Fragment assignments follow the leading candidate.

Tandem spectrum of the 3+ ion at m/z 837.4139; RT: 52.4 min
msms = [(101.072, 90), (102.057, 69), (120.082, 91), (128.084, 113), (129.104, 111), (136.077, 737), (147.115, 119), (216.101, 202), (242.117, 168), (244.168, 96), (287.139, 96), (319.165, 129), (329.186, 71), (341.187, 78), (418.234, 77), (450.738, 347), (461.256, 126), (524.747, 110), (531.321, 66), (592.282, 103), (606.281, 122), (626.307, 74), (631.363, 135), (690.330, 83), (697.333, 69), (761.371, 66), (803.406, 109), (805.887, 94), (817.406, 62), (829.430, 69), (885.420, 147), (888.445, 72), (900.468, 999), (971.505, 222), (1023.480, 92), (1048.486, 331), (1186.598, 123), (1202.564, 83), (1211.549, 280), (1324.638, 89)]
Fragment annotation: 101.072 = immonium Q; 102.057 = immonium E; 120.082 = immonium F; 129.104 = y1-18; 136.077 = immonium Y; 147.115 = y1; 216.101 = SQ internal; 287.139 = SQA internal; 329.186 = LSQ internal; 450.738 = y8^2; 461.256 = y3; 524.747 = b8^2; 606.281 = b9^2; 631.363 = y5; 697.333 = b11-18^2; 803.406 = y7; 805.887 = b13^2; 885.420 = b7; 900.468 = y8; 971.505 = y9; 1048.486 = b8; 1186.598 = y11; 1211.549 = b9; 1324.638 = b10
Putative peptide: ITEHFEQYYLSQAPGDGLWQK
Confidence in the match: 0.99
Formula: C116H164N28O35
Monoisotopic mass: 2509.1914 Da
Precursor mass error: +11.3 ppm
Bond coverage: 10 of 20
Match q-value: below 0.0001
From protein: HD domain-containing protein (KII88_07120, A0AB35G0I7)
Residues: 73-93
Taxon: Leuconostoc gelidum
Residues whose order the peaks leave open: I1-Q7, S11-Q12, G15-D16, G17-L18, W19-Q20

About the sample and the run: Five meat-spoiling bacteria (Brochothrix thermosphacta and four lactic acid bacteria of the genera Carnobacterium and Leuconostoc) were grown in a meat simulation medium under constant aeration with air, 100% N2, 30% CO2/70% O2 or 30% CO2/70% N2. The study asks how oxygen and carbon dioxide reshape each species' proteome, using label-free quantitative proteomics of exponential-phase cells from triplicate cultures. Conditions of this sample: material: bacterial cells; medium: meat simulation medium; time: exponential growth phase. Cleaved with trypsin. Fragmentation was carried out by HCD, with Q Exactive HF-X as the instrument.